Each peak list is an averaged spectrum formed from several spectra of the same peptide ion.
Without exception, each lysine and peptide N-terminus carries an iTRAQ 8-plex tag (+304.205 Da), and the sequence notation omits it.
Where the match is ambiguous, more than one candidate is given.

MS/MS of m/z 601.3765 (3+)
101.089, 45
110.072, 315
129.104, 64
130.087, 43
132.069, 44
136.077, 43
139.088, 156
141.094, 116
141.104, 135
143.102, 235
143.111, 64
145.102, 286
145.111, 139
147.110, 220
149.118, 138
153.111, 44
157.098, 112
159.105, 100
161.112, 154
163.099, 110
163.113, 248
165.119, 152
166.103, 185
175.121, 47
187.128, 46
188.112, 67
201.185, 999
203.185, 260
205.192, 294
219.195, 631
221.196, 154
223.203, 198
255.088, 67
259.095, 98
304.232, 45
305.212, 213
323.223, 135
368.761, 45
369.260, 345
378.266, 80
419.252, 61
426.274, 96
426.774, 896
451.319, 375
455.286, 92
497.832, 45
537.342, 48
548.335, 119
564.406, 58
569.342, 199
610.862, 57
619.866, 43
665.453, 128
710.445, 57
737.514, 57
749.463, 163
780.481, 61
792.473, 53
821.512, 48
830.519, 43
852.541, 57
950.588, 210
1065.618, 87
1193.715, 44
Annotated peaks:
- y1 +K, 451.319
- y2 +L, 564.406
- y3 +T, 665.453
- y4 +D, 780.481
- y6 +GI, 950.588
- y7 +N[Deamidated], 1065.618
- b1 +K, 737.514
- b1++, 369.260
- b2 +N[Deamidated], 852.541
- b2++, 426.774
- b3++ +G, 455.286
- b5++ +ID, 569.342
- b6++ +T, 619.866
- b6-H2O++, 610.862
- whole tag, 305.212
Hits:
#1 KN[Deamidated]GIDTLK: high, 99%
Modifications: deamidation on N2 | Matched intensity: 29% | Protein: Transcriptional regulatory protein CpxR (cpxR, P0AE88) | Location: 57-64 | Protein's organism: Escherichia coli | Order not shown by the fragments: none

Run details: This one is from Escherichia coli. Tandem mass spectra were obtained by HCD.